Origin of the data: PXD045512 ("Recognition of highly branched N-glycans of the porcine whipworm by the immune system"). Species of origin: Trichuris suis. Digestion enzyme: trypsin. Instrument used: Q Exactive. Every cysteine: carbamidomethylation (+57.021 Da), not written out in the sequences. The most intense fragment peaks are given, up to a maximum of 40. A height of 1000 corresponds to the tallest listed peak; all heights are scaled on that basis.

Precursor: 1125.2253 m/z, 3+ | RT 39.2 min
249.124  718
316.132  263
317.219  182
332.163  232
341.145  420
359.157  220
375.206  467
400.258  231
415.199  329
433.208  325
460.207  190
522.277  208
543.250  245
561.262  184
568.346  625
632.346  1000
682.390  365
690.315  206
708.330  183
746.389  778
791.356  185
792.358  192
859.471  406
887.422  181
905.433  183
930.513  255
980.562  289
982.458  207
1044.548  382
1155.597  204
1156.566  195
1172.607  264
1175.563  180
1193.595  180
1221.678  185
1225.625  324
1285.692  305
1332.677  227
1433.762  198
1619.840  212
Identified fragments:
m/z 249.124: b2
m/z 316.132: internal EW
m/z 317.219: y3
m/z 332.163: b3-18
m/z 341.145: internal TQE-18
m/z 359.157: internal TQE
m/z 400.258: y4-64
m/z 415.199: internal PAM[+15.9949]V
m/z 433.208: b4-18
m/z 460.207: internal TTQE
m/z 561.262: b5-18
m/z 568.346: y6-64
m/z 632.346: y6
m/z 682.390: y7-64
m/z 690.315: b6-18
m/z 708.330: b6
m/z 746.389: y7
m/z 791.356: b7-18
m/z 792.358: b7-18 iso1
m/z 859.471: y8
m/z 905.433: b8-17
m/z 930.513: y9
m/z 1044.548: y10
m/z 1155.597: y11-17
m/z 1172.607: y11
m/z 1225.625: y22(2+)
m/z 1285.692: y12
m/z 1332.677: y24(2+)
Peptide: TFTTQETITN[+0.9840]AESAKEWFLQNAINPAM[+15.9949]VAK with an M+2 precursor
Estimated confidence: likely, 80%
Next best: TFTTQETITNAESAKEWFLQNAINPAM[+15.9949]VAK with an M+3 precursor, long shot, 5%
Protein match: Glucose-6-phosphate isomerase (M513_06373, A0A085M671); Residues: 362-391